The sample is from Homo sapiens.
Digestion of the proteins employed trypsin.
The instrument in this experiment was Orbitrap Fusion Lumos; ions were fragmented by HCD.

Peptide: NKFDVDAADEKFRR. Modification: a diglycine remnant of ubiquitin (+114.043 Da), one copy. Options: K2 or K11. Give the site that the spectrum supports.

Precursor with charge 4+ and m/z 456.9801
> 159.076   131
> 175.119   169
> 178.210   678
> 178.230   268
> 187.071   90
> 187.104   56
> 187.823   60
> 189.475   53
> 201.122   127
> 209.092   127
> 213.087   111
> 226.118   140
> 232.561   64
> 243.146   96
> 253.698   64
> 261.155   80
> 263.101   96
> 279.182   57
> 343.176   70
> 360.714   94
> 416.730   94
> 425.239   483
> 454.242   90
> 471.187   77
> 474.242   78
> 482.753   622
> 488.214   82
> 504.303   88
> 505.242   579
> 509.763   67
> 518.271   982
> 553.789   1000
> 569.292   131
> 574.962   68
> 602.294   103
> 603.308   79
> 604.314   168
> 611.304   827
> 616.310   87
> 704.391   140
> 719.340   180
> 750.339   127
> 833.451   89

K11 bears the modification, and the peptide is NKFDVDAADEK(+114.04)FRR. Placement on K11 fits y7²⁺ at 518.271, y8²⁺ at 553.789 and y9²⁺ at 611.304; placement on K2 does not.

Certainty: confident
Labelled peaks: 159.076: int DA-CO | 175.119: y1 | 187.071: int DA | 226.118: b2-NH3 | 243.146: b2 | 263.101: int FD | 360.714: y4²⁺ | 416.730: y5-NH3²⁺ | 425.239: y5²⁺ | 474.242: y6-NH3²⁺ | 482.753: y6²⁺ | 488.214: b4-NH3 | 505.242: b4 | 509.763: y7-NH3²⁺ | 518.271: y7²⁺ | 553.789: y8²⁺ | 602.294: y9-H2O²⁺ | 604.314: b5 | 611.304: y9²⁺ | 719.340: b6